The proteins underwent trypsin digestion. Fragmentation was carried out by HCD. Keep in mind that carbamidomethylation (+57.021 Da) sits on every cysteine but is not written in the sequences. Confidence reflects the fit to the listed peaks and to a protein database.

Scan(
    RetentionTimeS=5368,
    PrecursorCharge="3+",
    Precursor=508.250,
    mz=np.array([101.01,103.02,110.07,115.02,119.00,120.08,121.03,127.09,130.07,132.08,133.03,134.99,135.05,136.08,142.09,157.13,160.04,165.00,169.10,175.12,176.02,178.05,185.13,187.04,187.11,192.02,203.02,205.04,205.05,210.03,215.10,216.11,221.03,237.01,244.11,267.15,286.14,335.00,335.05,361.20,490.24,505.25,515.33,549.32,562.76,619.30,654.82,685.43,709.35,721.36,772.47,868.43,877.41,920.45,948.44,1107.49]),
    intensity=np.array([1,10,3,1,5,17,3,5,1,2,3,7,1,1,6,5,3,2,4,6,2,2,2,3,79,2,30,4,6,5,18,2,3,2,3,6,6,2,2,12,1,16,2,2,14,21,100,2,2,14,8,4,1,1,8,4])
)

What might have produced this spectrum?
{"DVAIDFSREEWR": "99%"}

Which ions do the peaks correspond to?
175.12 [y1+]; 361.20 [y2+]; 490.24 [y3+]; 505.25 [y7++]; 562.76 [y8++]; 619.30 [y9++]; 654.82 [y10++]; 215.10 [b2+]; 286.14 [b3+]; 1107.49 [y8-NH3+]; 187.11 [a2+]; 157.13 [internal-AI-CO]; 185.13 [internal-AI]; 120.08 [F immonium]

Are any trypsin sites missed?
Yes, 1: after R8.

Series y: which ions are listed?
y1, y2, y3, y7, y8, y9 and y10.

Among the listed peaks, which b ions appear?
b2 and b3.

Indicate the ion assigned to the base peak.
The peak at m/z 654.82 is assigned to y10++, which represents the last 10 residues (AIDFSREEWR), charge 2+.